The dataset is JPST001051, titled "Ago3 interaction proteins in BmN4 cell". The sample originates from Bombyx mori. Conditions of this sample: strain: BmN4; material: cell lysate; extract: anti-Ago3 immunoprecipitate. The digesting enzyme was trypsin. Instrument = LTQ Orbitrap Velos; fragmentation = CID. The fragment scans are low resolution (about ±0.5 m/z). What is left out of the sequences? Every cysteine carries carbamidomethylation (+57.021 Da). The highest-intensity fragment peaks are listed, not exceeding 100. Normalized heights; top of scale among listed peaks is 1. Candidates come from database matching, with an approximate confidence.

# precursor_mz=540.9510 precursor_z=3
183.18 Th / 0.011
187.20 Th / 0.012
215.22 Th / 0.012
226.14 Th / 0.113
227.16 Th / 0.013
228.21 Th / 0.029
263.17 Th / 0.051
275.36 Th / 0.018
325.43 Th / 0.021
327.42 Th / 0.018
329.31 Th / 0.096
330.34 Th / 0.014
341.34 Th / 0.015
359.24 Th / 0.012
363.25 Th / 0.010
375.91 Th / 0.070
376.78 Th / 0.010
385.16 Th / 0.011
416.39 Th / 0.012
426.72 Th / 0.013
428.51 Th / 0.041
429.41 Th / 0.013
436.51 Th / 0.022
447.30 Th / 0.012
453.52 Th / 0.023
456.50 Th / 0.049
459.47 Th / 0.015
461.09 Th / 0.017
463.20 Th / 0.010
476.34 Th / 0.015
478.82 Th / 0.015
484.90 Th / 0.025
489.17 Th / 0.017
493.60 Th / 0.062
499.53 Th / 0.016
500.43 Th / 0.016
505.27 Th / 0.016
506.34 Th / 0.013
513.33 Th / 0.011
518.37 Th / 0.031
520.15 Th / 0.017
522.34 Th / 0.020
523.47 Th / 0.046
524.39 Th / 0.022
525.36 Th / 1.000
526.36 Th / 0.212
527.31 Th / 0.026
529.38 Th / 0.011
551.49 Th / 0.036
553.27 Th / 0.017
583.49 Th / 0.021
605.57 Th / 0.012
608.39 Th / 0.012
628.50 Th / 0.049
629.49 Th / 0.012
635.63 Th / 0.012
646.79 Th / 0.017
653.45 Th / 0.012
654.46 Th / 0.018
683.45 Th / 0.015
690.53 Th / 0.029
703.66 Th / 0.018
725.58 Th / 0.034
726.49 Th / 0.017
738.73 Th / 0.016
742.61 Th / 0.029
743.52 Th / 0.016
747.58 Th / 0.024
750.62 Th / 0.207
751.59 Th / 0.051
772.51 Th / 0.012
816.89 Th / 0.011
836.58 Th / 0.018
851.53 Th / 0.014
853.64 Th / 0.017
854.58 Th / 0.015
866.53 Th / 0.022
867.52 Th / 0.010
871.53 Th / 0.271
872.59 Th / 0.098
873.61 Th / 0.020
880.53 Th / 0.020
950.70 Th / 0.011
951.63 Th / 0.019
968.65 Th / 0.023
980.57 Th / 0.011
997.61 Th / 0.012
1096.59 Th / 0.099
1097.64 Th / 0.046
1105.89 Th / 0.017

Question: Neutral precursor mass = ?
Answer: From (m/z − 1.00728) × 3 we get 1619.831 Da.

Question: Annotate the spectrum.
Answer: 329.31 is y3, 525.36 is y5, 750.62 is y7, 375.91 is y7++, 583.49 is y11++, 228.21 is b2, 456.50 is b4, 628.50 is b6, 742.61 is b7, 871.53 is b8, 436.51 is b8++, 968.65 is b9, 484.90 is b9++, 1096.59 is b10, 526.36 is y5 M+1, 629.49 is b6 M+1, 743.52 is b7 M+1, 751.59 is y7 M+1, 872.59 is b8 M+1, 1097.64 is b10 M+1

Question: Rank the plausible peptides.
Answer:
1. VKVEGDNEPQPVGPR	confident

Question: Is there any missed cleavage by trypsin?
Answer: The enzyme failed to cut after K2, giving a count of 1.

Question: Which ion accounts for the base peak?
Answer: You are looking at y5 at m/z 525.36, which corresponds to the last 5 residues (PVGPR), charge 1+.